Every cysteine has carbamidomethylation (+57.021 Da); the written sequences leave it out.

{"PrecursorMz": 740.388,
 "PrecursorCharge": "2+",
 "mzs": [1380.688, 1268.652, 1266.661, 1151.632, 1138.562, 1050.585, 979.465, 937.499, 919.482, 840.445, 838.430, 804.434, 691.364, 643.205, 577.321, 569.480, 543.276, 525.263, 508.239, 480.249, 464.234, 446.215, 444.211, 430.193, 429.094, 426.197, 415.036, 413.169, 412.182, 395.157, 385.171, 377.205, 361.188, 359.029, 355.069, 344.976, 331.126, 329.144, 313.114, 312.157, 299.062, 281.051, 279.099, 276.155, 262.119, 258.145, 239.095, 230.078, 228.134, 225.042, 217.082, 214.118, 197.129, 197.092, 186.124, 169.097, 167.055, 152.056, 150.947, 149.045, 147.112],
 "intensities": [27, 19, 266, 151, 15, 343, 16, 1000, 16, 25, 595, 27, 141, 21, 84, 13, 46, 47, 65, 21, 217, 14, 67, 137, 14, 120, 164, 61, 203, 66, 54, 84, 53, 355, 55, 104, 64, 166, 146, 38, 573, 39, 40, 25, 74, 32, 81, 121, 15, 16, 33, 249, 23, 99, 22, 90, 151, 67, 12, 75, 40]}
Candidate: VNDTIVFNISTQ(+0.98)K (confidence 0.99)
Mods: deamidation on Q12; Calculated monoisotopic mass: 1478.7617 Da; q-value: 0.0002; Measured neutral mass: 1478.761 Da
Ions assigned: 937.50 is y8, 838.43 is y7, 1050.59 is y9, 1266.66 is y11, 214.12 is b2, 464.23 is y4, 412.18 is b4-H2O, 329.14 is b3, 1151.63 is y10, 313.11 is NDT-H2O internal, 691.36 is y6, 430.19 is b4, 230.08 is ND internal, 197.09 is b2-NH3, 577.32 is y5, 377.21 is y3, 262.12 is FN internal, 444.21 is NDTI internal, 331.13 is NDT internal, 413.17 is b4-NH3, 361.19 is VFN internal, 525.26 is b5-H2O, 543.28 is b5, 147.11 is y1, 217.08 is DT internal, 258.15 is y2-H2O, 1380.69 is y12, 276.16 is y2, 186.12 is a2, 919.48 is y8-H2O, 228.13 is NI internal

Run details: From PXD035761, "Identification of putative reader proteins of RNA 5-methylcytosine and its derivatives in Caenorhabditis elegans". Species of origin: Caenorhabditis elegans. Whole-worm lysate pulldown with biotinylated modified RNA baits; TCEP reduction, iodoacetamide alkylation, Lys-C/trypsin digestion, C18 desalting; nano RP-LC (50 cm EASY-Spray C18, 4 h gradient) on Q Exactive, DDA top-15 HCD; MaxQuant, iBAQ. Experimental condition: material: whole worm lysate, RNA bait pulldown; time: gravid adult; medium: NGM plates with E. coli HB101. The protease here was trypsin. Spectra were acquired on Q Exactive. Multiply charged fragments may be listed at their singly charged m/z, since the data were charge-deconvoluted.